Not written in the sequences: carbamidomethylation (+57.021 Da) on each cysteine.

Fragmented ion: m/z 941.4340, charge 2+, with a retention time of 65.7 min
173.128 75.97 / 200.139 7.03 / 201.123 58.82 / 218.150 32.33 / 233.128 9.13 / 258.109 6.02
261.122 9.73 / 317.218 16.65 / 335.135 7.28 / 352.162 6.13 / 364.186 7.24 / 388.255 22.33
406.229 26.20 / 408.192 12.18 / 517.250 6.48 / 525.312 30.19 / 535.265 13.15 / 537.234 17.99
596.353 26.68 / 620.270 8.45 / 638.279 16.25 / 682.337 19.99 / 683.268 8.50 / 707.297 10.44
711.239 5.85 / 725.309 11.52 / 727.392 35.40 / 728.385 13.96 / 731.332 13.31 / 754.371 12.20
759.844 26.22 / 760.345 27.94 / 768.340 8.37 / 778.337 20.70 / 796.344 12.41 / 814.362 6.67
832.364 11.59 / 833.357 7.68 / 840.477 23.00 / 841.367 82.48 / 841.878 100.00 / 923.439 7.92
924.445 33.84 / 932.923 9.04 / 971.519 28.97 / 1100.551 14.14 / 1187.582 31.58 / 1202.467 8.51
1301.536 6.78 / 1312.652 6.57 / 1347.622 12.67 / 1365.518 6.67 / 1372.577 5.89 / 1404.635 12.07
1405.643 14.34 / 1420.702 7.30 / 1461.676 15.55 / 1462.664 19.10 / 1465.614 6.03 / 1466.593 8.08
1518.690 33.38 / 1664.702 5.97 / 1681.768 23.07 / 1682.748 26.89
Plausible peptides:
#1 TVYGGGCSEMLMAHAVAK (confidence 0.99)
PTMs: only the fixed ones | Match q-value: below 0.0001 | From protein: T-complex protein 1 subunit beta (Cct2, G3HZ42) | Position in protein: 406-423 | Taxon: Cricetulus griseus | Stretches of unproven order: T1-V2, A17-K18
Identified fragments: 173.128 = a2 | 200.139 = y2-H2O | 201.123 = b2 | 218.150 = y2 | 317.218 = y3 | 335.135 = int YGGG | 364.186 = b3 | 388.255 = y4 | 517.250 = b6-H2O | 525.312 = y5 | 596.353 = y6 | 727.392 = y7 | 731.332 = y14++ | 759.844 = y15++ | 760.345 = y15++ iso1 | 832.364 = y16-H2O++ | 840.477 = y8 | 841.367 = y16++ | 932.923 = precursor-NH3++ | 971.519 = y9 | 1100.551 = y10 | 1187.582 = y11 | 1347.622 = y12 | 1404.635 = y13 | 1405.643 = y13 iso1 | 1461.676 = y14 | 1518.690 = y15 | 1664.702 = b16 | 1681.768 = y16

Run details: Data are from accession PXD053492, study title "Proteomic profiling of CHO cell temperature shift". The sample material stems from Cricetulus griseus. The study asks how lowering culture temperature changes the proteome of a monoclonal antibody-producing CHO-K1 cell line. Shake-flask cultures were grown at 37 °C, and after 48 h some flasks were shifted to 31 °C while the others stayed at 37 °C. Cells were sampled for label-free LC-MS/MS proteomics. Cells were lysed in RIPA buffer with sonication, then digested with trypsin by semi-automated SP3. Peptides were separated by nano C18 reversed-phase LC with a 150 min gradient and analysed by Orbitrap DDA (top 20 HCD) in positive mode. Experimental condition: strain: CHO-K1 (monoclonal antibody producing); material: cells; medium: SFM-II; treatment: temperature shift to 31 °C. The proteins were cleaved with trypsin. Peptides were fragmented with HCD and the spectra were recorded on Orbitrap Eclipse.